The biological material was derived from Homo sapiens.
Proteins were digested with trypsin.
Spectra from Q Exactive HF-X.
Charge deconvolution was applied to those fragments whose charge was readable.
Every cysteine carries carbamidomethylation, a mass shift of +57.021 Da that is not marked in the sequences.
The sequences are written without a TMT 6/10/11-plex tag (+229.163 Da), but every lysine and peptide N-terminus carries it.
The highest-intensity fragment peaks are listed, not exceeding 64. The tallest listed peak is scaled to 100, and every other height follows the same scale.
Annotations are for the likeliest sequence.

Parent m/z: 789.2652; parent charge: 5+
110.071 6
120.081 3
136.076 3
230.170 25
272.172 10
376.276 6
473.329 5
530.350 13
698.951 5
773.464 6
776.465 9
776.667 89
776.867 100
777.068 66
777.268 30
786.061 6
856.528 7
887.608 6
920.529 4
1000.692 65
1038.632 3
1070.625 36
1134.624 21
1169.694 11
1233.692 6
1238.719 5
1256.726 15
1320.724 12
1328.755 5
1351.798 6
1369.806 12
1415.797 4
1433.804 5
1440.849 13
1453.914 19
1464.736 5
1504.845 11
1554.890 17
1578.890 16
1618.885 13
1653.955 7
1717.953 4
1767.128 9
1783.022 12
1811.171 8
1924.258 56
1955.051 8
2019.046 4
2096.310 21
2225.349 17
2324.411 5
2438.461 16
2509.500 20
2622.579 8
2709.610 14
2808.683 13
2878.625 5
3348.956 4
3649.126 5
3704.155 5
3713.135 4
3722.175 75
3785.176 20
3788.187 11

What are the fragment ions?
  1000.692 y5
  1924.258 y12
  1070.625 b6-CH4SO
  230.170 whole tag
  1134.624 b6
  2096.310 y14
  2509.500 y18
  1453.914 y10
  2225.349 y15
  1554.890 b11-CH4SO
  2438.461 y17
  1256.726 b8-CH4SO
  2709.610 y20
  1440.849 b10-CH4SO
  2808.683 y21
  1618.885 b11
  530.350 y3
  1320.724 b8
  1369.806 b9-CH4SO
  1169.694 b7-CH4SO
  1504.845 b10
  776.465 prec-CH4SO^5
  1955.051 b15-CH4SO
  2622.579 y19
  1811.171 y11
  1653.955 b12-CH4SO
  856.528 b4-CH4SO
  376.276 y1
  887.608 y4
  1233.692 b7
  2324.411 y16
  2878.625 b22-CH4SO
  473.329 y2
  1433.804 b9
  698.951 y9^2
  1717.953 b12
  2019.046 b15
  920.529 b4
  1415.797 b9-H2O
  3348.956 b24-CH4SO

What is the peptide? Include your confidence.
1. M[+15.9949]KGEVDVSLANVEGDLKGPALDIKGPK | 0.99

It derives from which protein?
Neuroblast differentiation-associated protein AHNAK (AHNAK, Q09666), residues 3233 to 3259.

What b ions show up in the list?
b4, b6, b7, b8, b9, b10, b11, b12 and b15.